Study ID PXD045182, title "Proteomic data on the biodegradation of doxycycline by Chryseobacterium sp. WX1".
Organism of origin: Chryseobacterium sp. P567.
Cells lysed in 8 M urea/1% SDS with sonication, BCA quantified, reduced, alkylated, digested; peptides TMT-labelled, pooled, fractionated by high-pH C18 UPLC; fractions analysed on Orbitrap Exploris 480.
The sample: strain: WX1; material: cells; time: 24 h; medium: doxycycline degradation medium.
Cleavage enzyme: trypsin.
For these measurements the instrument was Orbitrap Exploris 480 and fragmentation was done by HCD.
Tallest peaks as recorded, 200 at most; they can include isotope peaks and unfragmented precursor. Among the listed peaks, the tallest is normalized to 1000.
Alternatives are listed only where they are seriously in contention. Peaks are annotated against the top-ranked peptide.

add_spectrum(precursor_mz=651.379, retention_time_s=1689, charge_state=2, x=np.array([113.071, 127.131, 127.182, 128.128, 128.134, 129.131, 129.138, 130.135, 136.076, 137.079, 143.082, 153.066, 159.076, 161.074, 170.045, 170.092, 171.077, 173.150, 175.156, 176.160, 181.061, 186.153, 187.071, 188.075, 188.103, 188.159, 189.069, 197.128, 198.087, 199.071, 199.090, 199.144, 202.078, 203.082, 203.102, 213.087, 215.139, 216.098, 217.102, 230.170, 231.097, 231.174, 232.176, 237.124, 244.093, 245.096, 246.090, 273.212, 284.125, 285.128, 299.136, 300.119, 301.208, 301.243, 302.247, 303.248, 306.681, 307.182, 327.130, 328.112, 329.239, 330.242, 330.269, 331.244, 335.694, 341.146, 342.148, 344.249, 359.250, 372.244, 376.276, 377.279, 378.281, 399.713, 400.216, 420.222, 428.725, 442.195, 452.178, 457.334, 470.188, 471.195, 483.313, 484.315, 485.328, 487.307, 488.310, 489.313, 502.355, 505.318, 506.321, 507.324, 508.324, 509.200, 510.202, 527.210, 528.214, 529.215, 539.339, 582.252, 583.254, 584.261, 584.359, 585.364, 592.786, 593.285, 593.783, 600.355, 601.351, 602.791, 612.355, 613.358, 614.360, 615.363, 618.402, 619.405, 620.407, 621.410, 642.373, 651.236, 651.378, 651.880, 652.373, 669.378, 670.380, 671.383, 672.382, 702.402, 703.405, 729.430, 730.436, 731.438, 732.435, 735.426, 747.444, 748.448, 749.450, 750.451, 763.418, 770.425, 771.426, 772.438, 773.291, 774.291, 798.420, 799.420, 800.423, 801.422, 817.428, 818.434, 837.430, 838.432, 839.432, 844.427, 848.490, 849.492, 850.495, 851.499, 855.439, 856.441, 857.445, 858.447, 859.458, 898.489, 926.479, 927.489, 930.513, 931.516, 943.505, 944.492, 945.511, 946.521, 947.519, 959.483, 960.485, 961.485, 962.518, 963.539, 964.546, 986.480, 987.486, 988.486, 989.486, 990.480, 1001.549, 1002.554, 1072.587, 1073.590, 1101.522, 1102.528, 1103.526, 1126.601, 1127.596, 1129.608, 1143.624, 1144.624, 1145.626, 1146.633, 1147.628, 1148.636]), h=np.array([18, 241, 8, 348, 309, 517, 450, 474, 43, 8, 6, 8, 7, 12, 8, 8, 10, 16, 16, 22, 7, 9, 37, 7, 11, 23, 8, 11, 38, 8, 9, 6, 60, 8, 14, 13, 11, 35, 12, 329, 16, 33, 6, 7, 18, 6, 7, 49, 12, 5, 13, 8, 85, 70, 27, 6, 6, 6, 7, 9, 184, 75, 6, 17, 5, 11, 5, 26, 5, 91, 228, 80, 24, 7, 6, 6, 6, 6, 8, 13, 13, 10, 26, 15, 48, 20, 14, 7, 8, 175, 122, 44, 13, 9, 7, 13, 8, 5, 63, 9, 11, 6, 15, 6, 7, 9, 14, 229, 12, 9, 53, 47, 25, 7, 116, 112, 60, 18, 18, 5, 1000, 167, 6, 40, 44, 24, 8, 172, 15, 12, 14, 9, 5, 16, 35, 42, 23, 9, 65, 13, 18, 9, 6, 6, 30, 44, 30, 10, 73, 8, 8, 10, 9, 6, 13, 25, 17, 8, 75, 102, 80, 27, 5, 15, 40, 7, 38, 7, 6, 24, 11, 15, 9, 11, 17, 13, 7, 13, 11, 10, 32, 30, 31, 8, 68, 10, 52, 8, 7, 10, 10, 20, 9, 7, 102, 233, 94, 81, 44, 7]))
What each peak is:
- y1 +K[TMT6plex], 376.28
- y2 +Y, 539.34
- y3 +Y, 702.40
- y4 +D, 817.43
- y5 +L, 930.51
- y6 +A, 1001.55
- b1 +[TMT6plex]-A, 301.21
- b2 +A, 372.24
- b3 +L, 485.33
- b4 +D, 600.36
- b5 +Y, 763.42
- b6 +Y, 926.48
- y1-NH3, 359.25
- y4-H2O, 799.42
- a1, 273.21
- a2, 344.25
- a3, 457.33
- a5, 735.43
- a6, 898.49
- p-H2O++, 642.37
- p++, 651.38
- Imm-Y, 136.08
- intact tag, 230.17
- reporter, 127.13
- reporter, 128.13
- reporter, 128.13
- reporter, 129.13
- reporter, 129.14
- reporter, 130.14
- Imm-Y 13C, 137.08
- intact tag 13C, 231.17
- intact tag 13C2, 232.18
- y1 13C, 377.28
- y1 13C2, 378.28
- p++ 13C, 651.88
- y3 13C, 703.41
- y4-H2O 13C, 800.42
- y4-H2O 13C2, 801.42
- y4 13C, 818.43
- b6 13C, 927.49
- y5 13C, 931.52
- y6 13C, 1002.55
Interpretation: [TMT6plex]-AALDYYK[TMT6plex]
Conf.: near certain, 99%
Mods: a TMT 6/10/11-plex tag on the N-terminus and a TMT 6/10/11-plex tag on K7; Formula: C56[13C]8H98N10[15N]2O16; Theoretical neutral mass: 1300.7433 Da; Backbone bonds with an ion: 6 of 6; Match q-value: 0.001; Observed mass: 1300.743 Da; Residues the ladder does not order: none
Another precursor seems to contribute: [TMT6plex]-VPGEGEGMNTELEK[TMT6plex]/3 at m/z 650.01, with b3 483.31, y2 505.32, b4 612.36, y3 618.40, b5 669.38, y4 747.44, b6 798.42, y5 848.49, b7 855.44, b8 986.48